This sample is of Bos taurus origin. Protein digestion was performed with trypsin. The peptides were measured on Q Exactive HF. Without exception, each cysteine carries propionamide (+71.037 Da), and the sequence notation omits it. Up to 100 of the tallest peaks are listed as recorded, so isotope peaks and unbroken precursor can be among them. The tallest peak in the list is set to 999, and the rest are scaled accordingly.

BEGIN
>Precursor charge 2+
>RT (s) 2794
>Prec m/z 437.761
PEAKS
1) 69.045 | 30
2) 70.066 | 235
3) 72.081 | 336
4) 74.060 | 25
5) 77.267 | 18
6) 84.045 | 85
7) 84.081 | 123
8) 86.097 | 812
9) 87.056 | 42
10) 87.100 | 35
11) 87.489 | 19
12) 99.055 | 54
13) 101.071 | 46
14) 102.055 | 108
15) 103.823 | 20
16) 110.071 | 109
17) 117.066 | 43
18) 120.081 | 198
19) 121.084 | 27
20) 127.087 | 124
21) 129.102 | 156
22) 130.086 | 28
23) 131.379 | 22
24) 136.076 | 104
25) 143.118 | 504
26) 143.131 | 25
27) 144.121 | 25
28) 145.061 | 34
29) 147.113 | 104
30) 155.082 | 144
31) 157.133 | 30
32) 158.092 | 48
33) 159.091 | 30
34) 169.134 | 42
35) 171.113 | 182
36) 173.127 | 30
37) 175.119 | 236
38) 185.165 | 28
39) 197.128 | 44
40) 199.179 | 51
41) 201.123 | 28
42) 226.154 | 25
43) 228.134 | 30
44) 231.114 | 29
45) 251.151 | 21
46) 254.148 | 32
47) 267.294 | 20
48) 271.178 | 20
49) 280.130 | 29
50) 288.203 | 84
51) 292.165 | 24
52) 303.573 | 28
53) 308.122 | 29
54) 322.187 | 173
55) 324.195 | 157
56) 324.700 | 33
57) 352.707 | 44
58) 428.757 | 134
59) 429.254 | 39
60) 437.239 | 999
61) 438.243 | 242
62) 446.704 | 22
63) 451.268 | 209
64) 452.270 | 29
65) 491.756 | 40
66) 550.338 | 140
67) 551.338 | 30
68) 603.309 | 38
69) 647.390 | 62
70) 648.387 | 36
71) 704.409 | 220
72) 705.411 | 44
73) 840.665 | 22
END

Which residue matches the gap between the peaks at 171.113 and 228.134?
The spacing of 57.021 matches glycine (G), whose residue mass is 57.021.

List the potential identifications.
* GLGPVYLR (prob. 99%)

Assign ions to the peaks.
y1 175.119, y2 288.203, y3 451.268, y4 550.338, y5 647.390, y5²⁺ 324.195, y6 704.409, y6²⁺ 352.707, b2 171.113, b3 228.134, y1-NH3 158.092, y2-NH3 271.178, a2 143.118, precursor-H2O²⁺ 428.757, GP-CO internal 127.087, GP internal 155.082, PV-CO internal 169.134, PV internal 197.128, GPV internal 254.148, Imm-P 70.066, Imm-V 72.081, Imm-L/I 86.097, Imm-Y 136.076, Imm-L/I iso1 87.100, a2 iso1 144.121, y5²⁺ iso1 324.700, precursor-H2O²⁺ iso1 429.254, y3 iso1 452.270, y4 iso1 551.338, y6 iso1 705.411

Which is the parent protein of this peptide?
Solute carrier family 25 member 34 (SLC25A34, Q3SZK0), residues 270 to 277.

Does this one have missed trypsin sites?
Count: 0.